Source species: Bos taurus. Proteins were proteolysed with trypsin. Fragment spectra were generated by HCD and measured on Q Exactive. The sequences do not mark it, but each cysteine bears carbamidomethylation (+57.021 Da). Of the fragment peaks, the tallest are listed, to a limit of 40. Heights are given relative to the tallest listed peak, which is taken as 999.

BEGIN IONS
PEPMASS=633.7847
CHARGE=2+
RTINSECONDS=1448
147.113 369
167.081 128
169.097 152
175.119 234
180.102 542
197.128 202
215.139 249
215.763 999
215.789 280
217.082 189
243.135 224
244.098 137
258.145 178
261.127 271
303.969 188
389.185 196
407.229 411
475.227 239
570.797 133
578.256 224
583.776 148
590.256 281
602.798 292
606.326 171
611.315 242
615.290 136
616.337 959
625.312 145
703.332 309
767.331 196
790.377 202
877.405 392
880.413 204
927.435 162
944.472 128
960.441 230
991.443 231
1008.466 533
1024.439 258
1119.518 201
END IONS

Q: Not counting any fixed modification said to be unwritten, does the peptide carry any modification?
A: Yes. Reportable: oxidation on M3.

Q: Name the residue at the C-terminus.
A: Arginine, symbol R.

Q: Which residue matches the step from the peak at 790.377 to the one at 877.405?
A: Measured gap 87.028 versus residue mass 87.032: a match to serine (S).

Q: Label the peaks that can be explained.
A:
175.119 y1
475.227 y4
590.256 y5
703.332 y6
790.377 y7
877.405 y8
1024.439 y9
243.135 b2
960.441 y9-CH4SO
215.139 a2

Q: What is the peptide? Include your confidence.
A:
- IEM[Oxidation]SSLDGENR [99%]

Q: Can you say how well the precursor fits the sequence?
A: The expected m/z is 633.7852, making the error -0.7 ppm.

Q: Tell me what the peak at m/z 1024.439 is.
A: m/z: 1024.439 | Ion: y9 | Description: the last 9 residues (MSSLDGENR), charge 1+

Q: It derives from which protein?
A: Nidogen-2 (NID2, A7E306), residues 1186 to 1196.

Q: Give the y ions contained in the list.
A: y1, y4, y5, y6, y7, y8 and y9.